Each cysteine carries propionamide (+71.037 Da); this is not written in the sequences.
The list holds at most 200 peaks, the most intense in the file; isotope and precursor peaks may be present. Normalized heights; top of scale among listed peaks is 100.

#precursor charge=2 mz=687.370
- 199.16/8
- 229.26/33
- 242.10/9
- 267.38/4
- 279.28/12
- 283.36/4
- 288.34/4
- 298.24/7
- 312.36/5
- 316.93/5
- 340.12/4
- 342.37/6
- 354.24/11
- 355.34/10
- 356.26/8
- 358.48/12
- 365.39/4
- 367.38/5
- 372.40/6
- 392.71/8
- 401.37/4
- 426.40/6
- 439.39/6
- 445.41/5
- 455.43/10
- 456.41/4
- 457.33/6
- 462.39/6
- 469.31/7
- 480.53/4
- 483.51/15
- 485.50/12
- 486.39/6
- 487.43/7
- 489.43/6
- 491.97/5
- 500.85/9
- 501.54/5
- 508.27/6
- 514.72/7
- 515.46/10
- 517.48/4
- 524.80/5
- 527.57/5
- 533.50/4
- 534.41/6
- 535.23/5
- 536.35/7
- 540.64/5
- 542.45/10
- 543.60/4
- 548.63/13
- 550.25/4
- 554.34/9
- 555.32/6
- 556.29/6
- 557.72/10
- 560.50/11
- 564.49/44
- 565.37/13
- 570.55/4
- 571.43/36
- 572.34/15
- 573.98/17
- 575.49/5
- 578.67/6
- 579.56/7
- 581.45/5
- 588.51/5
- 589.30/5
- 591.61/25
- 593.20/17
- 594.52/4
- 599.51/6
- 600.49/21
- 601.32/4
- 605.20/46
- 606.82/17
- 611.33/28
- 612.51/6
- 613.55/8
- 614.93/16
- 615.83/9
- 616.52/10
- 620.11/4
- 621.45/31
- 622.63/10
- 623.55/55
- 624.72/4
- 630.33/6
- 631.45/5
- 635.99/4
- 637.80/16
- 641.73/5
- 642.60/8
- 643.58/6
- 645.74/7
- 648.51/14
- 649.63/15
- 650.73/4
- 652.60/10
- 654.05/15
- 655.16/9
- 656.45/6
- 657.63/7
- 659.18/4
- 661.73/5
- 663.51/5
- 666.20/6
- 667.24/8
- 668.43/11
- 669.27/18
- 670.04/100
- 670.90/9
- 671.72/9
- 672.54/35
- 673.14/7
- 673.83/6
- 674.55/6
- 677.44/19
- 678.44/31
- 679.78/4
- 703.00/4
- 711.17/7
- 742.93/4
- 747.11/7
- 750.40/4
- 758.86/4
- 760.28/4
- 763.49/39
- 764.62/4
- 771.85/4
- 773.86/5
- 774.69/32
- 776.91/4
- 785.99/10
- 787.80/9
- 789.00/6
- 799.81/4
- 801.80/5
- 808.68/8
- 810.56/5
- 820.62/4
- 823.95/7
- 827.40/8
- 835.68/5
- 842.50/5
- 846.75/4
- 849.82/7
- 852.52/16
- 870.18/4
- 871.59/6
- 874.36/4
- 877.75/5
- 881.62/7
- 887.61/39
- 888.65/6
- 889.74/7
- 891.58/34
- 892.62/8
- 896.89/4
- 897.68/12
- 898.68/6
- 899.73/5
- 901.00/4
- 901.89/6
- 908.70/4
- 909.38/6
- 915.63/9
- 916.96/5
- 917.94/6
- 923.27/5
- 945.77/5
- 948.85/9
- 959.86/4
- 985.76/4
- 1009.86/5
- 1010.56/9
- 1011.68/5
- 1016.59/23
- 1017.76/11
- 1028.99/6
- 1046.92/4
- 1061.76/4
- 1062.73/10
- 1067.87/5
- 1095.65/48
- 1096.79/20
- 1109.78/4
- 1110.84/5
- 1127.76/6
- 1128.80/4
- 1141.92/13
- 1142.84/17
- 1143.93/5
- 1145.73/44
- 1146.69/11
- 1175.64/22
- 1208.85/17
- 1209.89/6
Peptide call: AQALVQYLEEPL
Conf.: secure
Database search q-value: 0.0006
From protein: Ragulator complex protein LAMTOR2 (LAMTOR2, Q9Y2Q5)
Residues: 108-119
Peptide ends: one end was not made by the enzyme
Peak labels: b10+ 1145.73, y6+ 763.49, b8+ 887.61, y7+ 891.58, y2+ 229.26, prec-H2O++ 678.44, b9+ 1016.59, y5+ 600.49, b5+ 483.51, b9+ M+1 1017.76, b10+ M+1 1146.69, a5+ 455.43, y7+ M+1 892.62, y4+ 487.43, y4-H2O+ 469.31, b8+ M+1 888.65, b4-NH3+ 367.38, y5+ M+1 601.32, y6+ M+1 764.62

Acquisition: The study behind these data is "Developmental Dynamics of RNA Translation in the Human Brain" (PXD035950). This one is from Homo sapiens. Sample conditions: material: neurons. The digest was prepared with trypsin. Peptides were fragmented with CID and the spectra were recorded on LTQ Orbitrap Velos. Low-resolution MS/MS; allow 0.5 m/z on fragment masses.